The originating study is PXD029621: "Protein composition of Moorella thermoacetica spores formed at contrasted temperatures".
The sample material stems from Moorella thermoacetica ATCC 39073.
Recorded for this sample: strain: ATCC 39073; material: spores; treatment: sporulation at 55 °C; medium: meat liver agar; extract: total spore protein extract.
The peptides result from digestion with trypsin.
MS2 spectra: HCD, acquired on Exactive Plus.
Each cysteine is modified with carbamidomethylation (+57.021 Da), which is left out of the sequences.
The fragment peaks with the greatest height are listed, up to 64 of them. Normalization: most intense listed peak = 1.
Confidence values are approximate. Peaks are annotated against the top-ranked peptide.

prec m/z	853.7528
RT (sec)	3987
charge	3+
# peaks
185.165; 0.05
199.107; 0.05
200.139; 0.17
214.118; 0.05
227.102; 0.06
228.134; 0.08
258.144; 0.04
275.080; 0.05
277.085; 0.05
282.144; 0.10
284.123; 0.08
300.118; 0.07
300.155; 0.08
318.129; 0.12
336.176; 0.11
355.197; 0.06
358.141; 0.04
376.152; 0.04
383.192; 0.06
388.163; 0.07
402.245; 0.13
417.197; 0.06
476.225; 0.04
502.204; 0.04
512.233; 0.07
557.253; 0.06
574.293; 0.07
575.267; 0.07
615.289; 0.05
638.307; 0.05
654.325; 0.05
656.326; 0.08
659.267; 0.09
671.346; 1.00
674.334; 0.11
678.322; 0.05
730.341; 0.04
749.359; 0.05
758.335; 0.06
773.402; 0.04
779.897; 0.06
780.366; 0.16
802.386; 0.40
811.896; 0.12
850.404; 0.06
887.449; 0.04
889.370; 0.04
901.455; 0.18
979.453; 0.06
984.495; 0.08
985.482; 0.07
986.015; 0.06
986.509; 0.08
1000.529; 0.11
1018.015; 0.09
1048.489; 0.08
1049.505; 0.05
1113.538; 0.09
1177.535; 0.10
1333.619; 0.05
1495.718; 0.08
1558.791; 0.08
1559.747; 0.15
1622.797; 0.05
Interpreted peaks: 402.245: y3, 574.293: y5, 671.346: y6, 336.176: y6²⁺, 802.386: y7, 901.455: y8, 1048.489: y9, 1177.535: y10, 1333.619: y12, 780.366: y14²⁺, 318.129: b3, 417.197: b4, 575.267: b6, 674.334: b7, 773.402: b8, 887.449: b9, 1000.529: b10, 654.325: y6-NH3, 984.495: y9-CH4SO, 1113.538: y10-CH4SO, 1495.718: y14-CH4SO, 300.118: b3-H2O, 557.253: b6-H2O, 656.326: b7-H2O, 199.107: int. PE-CO, 200.139: int. NL-CO, 214.118: int. VN, 227.102: int. PE, 228.134: int. NL, 258.144: int. VTG, 277.085: int. EM[+15.9949], 284.123: int. PEG, 358.141: int. VEM[+15.9949]-H2O, 376.152: int. VEM[+15.9949], 383.192: int. PEGV, 512.233: int. PEGVE, 659.267: int. PEGVEM[+15.9949]
Leading candidate: TTDVTGVVNLPEGVEM[+15.9949]VMPGDNIR
Confidence: almost certain
Next best: nothing close
Elemental formula: C107H179N29O39S2
Bonds covered: 15 of 23
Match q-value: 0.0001
Observed mass: 2558.237 Da
Order not fixed by the main ion series: T1-D3, T5-G6, P11-E12, G13-V14, G20-D21, N22-R24